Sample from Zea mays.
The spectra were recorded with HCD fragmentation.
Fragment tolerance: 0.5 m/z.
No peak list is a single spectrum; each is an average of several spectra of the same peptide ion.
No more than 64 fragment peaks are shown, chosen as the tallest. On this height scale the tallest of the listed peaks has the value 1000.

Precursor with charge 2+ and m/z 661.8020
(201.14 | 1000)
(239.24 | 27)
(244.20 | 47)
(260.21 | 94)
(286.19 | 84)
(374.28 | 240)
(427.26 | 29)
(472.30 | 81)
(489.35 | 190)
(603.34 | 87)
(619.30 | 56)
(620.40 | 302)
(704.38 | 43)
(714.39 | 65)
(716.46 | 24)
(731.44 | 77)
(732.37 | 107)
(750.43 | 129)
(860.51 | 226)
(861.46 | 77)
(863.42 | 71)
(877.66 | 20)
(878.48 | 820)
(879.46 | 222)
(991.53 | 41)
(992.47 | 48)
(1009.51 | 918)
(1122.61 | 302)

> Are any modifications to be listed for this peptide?
No modification to report.

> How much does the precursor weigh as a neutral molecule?
In daltons, 1321.589, from (m/z − 1.00728) × 2.

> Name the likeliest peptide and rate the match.
AEIMEEMDNLK, probability 99%

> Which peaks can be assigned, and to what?
201.14 b2
260.21 y2
286.19 a3
374.28 y3
427.26 b4-H2O
472.30 y4-NH3
489.35 y4
603.34 y5-NH3
620.40 y5
731.44 y6-H2O
732.37 y6-NH3
860.51 y7-H2O
878.48 y7
879.46 y7 isotope
991.53 y8-H2O
992.47 y8-NH3
1009.51 y8
1122.61 y9

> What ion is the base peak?
The ion at m/z 201.14 is b2, corresponding to the first 2 residues (AE), charge 1+.